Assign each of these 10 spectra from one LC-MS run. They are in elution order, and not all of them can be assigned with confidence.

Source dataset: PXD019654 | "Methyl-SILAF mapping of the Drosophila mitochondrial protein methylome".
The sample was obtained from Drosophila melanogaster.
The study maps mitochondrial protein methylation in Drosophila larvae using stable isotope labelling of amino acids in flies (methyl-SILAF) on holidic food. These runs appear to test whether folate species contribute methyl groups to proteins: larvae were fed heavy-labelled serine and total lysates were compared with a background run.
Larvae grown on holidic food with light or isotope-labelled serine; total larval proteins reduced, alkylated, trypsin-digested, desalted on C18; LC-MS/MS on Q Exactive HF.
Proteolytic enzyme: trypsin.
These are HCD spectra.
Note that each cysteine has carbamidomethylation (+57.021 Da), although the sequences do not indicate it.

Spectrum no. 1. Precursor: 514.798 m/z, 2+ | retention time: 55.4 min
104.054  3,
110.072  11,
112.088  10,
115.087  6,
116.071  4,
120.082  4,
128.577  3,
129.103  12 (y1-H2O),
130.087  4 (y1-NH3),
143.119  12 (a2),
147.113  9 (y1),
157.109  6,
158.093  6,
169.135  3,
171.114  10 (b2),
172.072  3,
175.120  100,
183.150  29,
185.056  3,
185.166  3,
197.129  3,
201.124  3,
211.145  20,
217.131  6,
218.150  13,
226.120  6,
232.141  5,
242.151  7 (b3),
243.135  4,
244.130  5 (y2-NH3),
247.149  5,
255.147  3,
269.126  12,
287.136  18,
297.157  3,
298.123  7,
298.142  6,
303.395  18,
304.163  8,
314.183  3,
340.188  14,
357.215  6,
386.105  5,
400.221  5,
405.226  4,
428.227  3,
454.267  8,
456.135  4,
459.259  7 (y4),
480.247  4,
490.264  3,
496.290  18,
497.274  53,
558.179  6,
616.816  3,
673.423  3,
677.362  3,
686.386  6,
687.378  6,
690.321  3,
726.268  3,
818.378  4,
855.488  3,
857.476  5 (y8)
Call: AVAVVEPTNK with an M+1 precursor, more likely than not

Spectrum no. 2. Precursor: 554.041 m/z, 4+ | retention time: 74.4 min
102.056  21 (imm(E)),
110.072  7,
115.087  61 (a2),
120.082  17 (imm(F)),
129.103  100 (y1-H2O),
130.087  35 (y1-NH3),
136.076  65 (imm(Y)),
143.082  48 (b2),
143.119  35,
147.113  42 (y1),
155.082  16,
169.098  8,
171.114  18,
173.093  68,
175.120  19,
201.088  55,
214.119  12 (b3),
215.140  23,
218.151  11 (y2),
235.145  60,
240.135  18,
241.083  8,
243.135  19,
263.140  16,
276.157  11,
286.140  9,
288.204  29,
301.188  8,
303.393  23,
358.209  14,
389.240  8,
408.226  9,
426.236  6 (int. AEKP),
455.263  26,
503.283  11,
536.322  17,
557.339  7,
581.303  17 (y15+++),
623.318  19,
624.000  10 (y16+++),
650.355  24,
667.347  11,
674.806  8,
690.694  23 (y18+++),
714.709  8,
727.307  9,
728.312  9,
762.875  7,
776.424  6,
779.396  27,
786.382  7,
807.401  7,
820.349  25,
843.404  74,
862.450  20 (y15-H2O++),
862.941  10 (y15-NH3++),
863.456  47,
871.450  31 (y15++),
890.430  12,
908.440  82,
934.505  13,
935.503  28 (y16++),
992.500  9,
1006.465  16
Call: AAAEKPAGRPMRYPYTFSAK with an M+1 precursor, more likely than not

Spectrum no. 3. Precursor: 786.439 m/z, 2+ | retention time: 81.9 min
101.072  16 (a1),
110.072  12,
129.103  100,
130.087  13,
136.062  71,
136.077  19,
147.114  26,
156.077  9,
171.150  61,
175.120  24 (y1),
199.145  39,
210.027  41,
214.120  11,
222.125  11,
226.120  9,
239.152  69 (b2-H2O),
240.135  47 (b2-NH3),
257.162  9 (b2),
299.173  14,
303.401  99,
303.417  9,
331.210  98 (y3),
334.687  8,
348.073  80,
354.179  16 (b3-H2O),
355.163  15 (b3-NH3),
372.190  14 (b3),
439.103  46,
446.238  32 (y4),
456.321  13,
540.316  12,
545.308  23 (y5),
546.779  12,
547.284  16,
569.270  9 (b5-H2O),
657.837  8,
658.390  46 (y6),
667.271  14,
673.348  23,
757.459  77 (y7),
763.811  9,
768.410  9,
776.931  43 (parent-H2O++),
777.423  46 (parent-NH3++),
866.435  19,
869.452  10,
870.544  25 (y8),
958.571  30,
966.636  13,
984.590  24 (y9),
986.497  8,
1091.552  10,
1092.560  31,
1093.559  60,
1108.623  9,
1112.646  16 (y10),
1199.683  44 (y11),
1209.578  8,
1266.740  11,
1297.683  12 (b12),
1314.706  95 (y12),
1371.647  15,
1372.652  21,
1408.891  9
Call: QKN(+0.98)SQNIVLVDGVR with an M+1 precursor, highly likely

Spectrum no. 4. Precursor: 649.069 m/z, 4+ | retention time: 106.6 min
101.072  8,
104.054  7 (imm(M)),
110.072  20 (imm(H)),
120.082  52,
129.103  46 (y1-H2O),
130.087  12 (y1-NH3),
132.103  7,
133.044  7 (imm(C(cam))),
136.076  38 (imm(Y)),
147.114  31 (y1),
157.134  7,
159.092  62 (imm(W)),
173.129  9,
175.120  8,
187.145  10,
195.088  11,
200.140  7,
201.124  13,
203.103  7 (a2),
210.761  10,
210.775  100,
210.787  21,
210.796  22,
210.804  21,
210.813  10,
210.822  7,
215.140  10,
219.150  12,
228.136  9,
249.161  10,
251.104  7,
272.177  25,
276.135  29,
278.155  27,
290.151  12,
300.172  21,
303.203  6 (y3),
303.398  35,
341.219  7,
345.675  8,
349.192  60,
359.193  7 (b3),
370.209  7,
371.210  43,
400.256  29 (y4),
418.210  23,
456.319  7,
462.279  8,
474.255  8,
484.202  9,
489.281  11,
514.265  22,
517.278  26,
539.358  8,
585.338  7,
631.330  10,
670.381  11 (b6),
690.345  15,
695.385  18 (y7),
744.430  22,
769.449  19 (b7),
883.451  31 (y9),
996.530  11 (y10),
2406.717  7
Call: TEKPITVWCSN(+0.98)DYLGMSAHPGVK with an M+2 precursor, about even or TEKPITVWCSNDYLGMSAHPGVK with an M+3 precursor, less likely
Either deamidation, or the instrument picked a heavier isotope.

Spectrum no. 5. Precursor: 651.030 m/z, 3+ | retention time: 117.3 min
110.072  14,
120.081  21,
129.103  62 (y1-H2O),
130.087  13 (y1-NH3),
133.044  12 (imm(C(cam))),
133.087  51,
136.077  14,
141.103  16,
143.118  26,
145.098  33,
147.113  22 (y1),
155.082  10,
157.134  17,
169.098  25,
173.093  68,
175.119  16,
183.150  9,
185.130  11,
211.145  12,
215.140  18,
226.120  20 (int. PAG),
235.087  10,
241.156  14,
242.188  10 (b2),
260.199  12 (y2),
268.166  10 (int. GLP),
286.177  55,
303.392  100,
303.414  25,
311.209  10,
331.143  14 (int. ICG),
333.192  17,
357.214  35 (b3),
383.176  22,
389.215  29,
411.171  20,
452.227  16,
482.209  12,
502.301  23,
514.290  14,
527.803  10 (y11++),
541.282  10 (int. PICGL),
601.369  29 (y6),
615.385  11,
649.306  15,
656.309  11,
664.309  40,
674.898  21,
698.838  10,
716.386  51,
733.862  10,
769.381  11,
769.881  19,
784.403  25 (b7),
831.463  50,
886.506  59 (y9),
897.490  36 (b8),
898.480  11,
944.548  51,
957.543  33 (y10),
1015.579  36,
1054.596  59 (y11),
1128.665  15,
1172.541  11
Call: LKDPICGLPAGIDGNGLIK, almost certain

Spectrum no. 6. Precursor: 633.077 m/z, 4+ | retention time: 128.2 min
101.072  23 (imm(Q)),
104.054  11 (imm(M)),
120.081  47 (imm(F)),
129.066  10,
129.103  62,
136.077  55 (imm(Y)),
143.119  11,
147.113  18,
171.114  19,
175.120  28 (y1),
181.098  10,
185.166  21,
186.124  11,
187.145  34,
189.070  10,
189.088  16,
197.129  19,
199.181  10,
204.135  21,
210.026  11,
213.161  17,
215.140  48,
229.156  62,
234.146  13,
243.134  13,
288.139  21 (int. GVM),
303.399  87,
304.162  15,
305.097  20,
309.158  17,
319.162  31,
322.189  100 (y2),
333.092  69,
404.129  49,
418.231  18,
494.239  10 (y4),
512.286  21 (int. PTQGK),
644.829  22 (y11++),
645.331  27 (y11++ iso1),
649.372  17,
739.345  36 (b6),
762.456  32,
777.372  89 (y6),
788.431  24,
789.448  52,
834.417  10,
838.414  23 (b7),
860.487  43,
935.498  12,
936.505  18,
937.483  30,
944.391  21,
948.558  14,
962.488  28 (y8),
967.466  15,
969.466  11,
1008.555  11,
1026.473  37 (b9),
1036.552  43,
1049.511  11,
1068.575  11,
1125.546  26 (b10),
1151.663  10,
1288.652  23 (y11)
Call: KDFYQGVMGVIPTQGKPWGDFR with an M+3 precursor, almost certain

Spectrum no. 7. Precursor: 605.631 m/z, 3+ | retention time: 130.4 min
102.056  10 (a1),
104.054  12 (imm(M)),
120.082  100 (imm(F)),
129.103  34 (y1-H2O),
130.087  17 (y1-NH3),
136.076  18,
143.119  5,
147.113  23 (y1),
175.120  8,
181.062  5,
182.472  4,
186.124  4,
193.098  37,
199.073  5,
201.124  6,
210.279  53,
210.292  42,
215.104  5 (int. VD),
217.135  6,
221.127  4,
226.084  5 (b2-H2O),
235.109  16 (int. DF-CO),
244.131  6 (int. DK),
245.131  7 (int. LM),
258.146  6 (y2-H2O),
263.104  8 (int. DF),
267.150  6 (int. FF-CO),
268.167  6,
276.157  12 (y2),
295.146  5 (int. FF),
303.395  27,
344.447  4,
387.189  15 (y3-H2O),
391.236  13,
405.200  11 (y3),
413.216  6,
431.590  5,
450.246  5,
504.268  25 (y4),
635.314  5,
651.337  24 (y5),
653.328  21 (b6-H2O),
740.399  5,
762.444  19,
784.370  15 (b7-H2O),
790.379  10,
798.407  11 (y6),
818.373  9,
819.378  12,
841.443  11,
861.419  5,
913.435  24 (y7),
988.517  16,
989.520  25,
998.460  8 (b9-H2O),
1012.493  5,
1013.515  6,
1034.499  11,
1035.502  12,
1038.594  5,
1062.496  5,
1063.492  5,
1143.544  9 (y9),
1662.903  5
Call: ENADKLMVDFFVEEK with an M+1 precursor, almost certain

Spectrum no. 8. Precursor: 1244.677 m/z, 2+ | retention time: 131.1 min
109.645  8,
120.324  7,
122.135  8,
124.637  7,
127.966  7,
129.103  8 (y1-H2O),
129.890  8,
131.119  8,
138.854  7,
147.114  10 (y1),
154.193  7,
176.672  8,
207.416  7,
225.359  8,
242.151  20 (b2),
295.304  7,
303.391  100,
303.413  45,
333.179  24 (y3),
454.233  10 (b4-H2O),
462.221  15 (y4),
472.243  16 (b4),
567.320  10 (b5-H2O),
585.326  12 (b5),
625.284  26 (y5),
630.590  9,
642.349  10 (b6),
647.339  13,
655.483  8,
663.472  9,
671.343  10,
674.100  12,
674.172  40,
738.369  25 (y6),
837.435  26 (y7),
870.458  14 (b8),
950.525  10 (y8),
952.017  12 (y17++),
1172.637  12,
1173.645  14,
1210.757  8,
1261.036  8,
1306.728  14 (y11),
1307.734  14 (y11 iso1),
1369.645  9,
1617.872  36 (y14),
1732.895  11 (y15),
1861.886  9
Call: IQETLGLDPVDKEVIVLYEGEK with an M+1 precursor, almost certain

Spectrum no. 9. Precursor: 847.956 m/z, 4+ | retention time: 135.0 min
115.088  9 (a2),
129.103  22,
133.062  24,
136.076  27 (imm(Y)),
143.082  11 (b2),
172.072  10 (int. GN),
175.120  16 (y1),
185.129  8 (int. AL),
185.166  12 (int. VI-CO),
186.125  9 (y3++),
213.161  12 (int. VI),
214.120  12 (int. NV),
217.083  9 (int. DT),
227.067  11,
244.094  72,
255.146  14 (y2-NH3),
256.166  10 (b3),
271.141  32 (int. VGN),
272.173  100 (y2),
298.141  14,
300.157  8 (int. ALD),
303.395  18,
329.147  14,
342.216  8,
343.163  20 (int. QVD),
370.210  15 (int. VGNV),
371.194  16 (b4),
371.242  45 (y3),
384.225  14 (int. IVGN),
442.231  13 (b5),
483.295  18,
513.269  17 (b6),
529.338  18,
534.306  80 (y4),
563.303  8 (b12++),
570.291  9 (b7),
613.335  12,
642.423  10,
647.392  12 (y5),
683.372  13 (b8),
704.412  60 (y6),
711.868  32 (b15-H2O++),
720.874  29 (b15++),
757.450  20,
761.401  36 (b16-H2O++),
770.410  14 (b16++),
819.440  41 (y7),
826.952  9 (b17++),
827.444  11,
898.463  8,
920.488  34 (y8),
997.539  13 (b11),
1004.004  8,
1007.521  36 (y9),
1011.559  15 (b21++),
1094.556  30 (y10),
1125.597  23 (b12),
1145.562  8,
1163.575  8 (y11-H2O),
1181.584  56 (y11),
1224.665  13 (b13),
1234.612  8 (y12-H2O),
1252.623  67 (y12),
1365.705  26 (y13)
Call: AALDAAGLKGEQVDTVIVGNVIASSSTDGIYVPR with an M+2 precursor, almost certain

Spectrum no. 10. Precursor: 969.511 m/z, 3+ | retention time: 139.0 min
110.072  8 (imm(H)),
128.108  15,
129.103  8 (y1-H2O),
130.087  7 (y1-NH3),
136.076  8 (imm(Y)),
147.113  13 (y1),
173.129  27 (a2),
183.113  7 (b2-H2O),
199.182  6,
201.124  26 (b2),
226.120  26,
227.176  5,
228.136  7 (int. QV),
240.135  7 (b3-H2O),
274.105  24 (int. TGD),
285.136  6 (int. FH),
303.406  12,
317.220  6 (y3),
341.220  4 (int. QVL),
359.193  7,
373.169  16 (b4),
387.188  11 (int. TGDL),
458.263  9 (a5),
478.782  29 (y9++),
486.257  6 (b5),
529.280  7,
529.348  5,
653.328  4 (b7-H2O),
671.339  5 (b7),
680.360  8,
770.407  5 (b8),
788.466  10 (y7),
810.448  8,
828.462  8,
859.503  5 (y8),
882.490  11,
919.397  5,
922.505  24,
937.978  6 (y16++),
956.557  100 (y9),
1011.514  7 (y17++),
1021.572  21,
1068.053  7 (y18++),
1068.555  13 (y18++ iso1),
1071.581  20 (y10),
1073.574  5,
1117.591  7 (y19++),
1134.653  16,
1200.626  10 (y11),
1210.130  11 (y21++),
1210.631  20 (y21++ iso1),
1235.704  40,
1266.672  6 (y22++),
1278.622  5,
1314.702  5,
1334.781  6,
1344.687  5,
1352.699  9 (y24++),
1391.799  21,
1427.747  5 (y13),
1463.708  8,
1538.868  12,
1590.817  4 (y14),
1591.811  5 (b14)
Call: VTGDLGQVLFHFYNLEDPASIRDAVK with an M+2 precursor, almost certain